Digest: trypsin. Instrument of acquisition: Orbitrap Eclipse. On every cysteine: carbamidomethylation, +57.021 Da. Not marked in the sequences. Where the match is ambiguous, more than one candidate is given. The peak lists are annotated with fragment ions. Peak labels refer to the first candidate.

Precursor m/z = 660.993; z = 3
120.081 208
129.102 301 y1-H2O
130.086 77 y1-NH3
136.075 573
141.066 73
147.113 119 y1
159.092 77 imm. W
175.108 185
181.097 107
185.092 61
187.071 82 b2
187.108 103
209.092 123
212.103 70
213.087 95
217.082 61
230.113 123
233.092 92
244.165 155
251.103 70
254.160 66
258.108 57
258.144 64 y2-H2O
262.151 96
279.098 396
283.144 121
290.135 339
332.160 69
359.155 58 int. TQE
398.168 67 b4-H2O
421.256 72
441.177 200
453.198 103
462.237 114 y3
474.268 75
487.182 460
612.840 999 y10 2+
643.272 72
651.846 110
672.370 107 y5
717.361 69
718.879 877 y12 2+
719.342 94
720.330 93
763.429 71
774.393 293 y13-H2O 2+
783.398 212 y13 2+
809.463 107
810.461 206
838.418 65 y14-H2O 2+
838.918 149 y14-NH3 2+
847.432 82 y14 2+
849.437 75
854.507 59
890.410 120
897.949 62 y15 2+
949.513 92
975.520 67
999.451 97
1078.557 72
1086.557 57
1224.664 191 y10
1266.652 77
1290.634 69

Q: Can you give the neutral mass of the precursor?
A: That works out to 1979.957 Da: (m/z − 1.00728) × 3.

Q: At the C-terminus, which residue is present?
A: Lysine, symbol K.

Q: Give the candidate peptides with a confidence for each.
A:
1. ADTQEPDPEGRIPIWEK: confident, 99%

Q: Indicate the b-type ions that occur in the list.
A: b2.

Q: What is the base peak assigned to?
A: The identity of the m/z 612.840 peak is y10 2+: the last 10 residues (PEGRIPIWEK), charge 2+.